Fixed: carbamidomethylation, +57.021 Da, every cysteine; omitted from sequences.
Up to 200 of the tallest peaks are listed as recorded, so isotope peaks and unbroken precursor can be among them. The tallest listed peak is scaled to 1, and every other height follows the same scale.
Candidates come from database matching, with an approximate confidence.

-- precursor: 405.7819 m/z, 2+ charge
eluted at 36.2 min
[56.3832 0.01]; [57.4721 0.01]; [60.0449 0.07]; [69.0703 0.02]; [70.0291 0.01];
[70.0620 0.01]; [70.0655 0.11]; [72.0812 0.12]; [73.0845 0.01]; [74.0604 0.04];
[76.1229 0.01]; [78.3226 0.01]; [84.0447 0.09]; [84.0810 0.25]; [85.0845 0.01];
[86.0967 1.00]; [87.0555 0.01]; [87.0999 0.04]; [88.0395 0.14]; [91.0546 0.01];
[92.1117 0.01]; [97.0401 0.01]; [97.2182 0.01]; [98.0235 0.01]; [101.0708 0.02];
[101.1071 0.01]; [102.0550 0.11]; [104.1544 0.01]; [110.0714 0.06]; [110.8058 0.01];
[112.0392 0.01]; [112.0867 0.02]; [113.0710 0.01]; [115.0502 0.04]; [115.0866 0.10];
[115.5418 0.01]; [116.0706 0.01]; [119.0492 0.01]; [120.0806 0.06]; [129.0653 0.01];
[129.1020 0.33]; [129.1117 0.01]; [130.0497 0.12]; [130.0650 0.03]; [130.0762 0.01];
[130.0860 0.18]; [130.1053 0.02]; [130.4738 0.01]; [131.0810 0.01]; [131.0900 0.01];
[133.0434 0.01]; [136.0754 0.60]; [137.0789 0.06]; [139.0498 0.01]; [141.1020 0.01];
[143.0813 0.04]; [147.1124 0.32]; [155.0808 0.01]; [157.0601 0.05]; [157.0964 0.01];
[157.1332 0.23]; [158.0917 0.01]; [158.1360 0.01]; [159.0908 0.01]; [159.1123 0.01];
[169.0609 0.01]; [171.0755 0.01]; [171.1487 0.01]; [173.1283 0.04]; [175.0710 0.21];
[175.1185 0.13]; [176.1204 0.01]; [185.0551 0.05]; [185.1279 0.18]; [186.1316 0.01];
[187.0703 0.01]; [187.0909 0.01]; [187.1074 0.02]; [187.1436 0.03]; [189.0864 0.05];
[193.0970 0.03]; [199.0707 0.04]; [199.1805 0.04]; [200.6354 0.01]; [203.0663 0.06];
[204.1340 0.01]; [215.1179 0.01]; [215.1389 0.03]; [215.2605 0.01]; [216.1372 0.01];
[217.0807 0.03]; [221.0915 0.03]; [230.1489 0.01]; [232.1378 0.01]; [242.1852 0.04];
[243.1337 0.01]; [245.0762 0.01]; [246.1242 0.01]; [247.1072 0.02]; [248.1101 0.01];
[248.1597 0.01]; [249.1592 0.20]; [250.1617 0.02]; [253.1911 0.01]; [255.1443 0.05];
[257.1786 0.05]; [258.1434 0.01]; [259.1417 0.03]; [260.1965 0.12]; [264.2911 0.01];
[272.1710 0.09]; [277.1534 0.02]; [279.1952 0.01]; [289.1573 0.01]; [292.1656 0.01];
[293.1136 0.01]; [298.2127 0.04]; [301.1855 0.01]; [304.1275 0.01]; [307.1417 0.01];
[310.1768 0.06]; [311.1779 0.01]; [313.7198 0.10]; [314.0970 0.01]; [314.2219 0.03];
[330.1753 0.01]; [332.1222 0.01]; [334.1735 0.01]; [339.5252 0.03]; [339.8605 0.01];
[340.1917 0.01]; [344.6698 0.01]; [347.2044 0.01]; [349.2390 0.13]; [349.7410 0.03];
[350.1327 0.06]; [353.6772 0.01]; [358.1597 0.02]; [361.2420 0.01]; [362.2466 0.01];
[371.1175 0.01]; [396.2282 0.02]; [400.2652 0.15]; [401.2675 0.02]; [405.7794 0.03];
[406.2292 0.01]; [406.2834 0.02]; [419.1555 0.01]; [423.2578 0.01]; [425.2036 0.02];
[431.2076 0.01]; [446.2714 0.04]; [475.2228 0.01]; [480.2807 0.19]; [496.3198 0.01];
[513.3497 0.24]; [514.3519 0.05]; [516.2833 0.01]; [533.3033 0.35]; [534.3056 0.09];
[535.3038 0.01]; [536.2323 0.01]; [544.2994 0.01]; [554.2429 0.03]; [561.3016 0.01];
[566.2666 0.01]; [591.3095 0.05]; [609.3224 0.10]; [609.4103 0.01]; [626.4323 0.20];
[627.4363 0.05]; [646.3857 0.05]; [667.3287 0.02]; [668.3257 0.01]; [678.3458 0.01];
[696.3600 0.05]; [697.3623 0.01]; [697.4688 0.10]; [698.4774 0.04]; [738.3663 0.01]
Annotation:
175.1185 → y1
272.1710 → y2
400.2652 → y3
513.3497 → y4
257.1786 → y4²⁺
626.4323 → y5
313.7198 → y5²⁺
697.4688 → y6
349.2390 → y6²⁺
185.1279 → b2
298.2127 → b3
158.0917 → y1-NH3
255.1443 → y2-NH3
496.3198 → y4-NH3
609.4103 → y5-NH3
157.1332 → a2
405.7794 → prec²⁺
70.0655 → immonium P
84.0810 → immonium K-NH3
86.0967 → immonium L/I
101.1071 → immonium K
112.0867 → immonium R-NH3
129.1117 → immonium R
85.0845 → immonium K-NH3 13C
87.0999 → immonium L/I 13C
158.1360 → a2 13C
176.1204 → y1 13C
186.1316 → b2 13C
314.2219 → y5²⁺ 13C
349.7410 → y6²⁺ 13C
401.2675 → y3 13C
406.2834 → prec²⁺ 13C
514.3519 → y4 13C
627.4363 → y5 13C
698.4774 → y6 13C
Ranking:
#1 LALLKPR (99%)
Mods: none
Precursor mass error: +0.7 ppm
Matched intensity: 38%
Backbone bonds with an ion: 6 of 6
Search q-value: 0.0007
Organism: Mytilus edulis
Stretches of unproven order: none

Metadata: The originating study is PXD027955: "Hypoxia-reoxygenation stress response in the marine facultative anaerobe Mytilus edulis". Organism: Mytilus edulis. Experimental condition: material: digestive gland mitochondria; extract: phosphoprotein enrichment; treatment: normoxic control. Proteins were digested with trypsin. Acquisition instrument: Q Exactive.